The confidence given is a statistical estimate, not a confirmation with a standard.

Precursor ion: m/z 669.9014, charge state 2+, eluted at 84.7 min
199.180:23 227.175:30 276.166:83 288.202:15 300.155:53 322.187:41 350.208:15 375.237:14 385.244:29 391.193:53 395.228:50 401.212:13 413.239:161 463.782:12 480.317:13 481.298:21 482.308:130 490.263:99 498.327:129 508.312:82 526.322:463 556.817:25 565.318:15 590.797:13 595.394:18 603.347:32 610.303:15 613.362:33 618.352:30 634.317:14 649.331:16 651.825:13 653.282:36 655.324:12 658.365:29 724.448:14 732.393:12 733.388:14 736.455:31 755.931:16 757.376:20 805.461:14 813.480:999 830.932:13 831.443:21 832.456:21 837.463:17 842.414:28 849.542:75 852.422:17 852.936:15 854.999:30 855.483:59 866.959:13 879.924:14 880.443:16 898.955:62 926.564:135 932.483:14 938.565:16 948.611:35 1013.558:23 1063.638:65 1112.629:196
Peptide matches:
#1 LLGQ[Deamidated]IPLIVDTR [95%]
Mods: deamidation on Q4
Elemental formula: C61H107N15O18
Calculated mass: 1337.7919 Da
Precursor error: -2.7 ppm
Matched intensity: 76%
Bonds covered: 8 of 11
Ion assignments: 813.48 = y7, 526.32 = b5, 1112.63 = y10, 413.24 = b4, 926.56 = y8, 498.33 = a5, 490.26 = y4, 276.17 = y2, 508.31 = b5-H2O, 849.54 = b8, 1063.64 = b10, 300.16 = internal LGQ[Deamidated], 391.19 = y3, 395.23 = b4-H2O, 948.61 = b9, 613.36 = y11++, 603.35 = y5, 736.46 = b7, 227.18 = b2, 385.24 = a4, 556.82 = y10++, 199.18 = a2, 350.21 = y6-NH3++, 463.78 = y8++

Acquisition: Digestion enzyme: trypsin. The instrument in this experiment was LTQ Orbitrap Velos; ions were fragmented by CID.